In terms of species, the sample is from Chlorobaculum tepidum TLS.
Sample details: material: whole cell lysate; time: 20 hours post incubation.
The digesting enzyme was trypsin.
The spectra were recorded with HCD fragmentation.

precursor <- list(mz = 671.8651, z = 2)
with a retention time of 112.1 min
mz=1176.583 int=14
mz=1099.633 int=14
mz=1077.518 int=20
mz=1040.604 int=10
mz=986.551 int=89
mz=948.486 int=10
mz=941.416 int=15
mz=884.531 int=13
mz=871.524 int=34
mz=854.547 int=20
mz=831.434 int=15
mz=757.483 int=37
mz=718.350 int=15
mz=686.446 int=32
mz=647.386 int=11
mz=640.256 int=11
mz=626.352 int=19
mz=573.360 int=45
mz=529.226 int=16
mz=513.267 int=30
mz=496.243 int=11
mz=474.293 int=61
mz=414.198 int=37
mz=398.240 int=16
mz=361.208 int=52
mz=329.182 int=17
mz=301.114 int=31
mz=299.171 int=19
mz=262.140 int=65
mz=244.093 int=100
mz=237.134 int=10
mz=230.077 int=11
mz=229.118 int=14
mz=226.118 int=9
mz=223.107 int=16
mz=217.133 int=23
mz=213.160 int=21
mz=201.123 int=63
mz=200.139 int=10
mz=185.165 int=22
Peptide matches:
#1 GADIDNAIVIVDK, 0.99
Chemical formula: C58H99N15O21 | Share of listed intensity explained: 72% | Protein match: Bifunctional enzyme LpxC/FabZ (lpxC/fabZ, Q8KBX0) | Residues: 209-221 | Measured neutral mass: 1341.716 Da
Peak identities:
mz=1176.583 int=14 n/a
mz=1099.633 int=14 y10
mz=1077.518 int=20 n/a
mz=1040.604 int=10 n/a
mz=986.551 int=89 y9
mz=948.486 int=10 n/a
mz=941.416 int=15 n/a
mz=884.531 int=13 n/a
mz=871.524 int=34 y8
mz=854.547 int=20 n/a
mz=831.434 int=15 n/a
mz=757.483 int=37 y7
mz=718.350 int=15 n/a
mz=686.446 int=32 y6
mz=647.386 int=11 n/a
mz=640.256 int=11 b7-NH3
mz=626.352 int=19 n/a
mz=573.360 int=45 y5
mz=529.226 int=16 n/a
mz=513.267 int=30 n/a
mz=496.243 int=11 n/a
mz=474.293 int=61 y4
mz=414.198 int=37 internal IDNA
mz=398.240 int=16 internal NAIV
mz=361.208 int=52 y3
mz=329.182 int=17 n/a
mz=301.114 int=31 internal DNA
mz=299.171 int=19 internal NAI
mz=262.140 int=65 y2
mz=244.093 int=100 b3
mz=237.134 int=10 n/a
mz=230.077 int=11 internal DN
mz=229.118 int=14 internal DI
mz=226.118 int=9 n/a
mz=223.107 int=16 n/a
mz=217.133 int=23 n/a
mz=213.160 int=21 internal IV
mz=201.123 int=63 internal DI-CO
mz=200.139 int=10 n/a
mz=185.165 int=22 internal IV-CO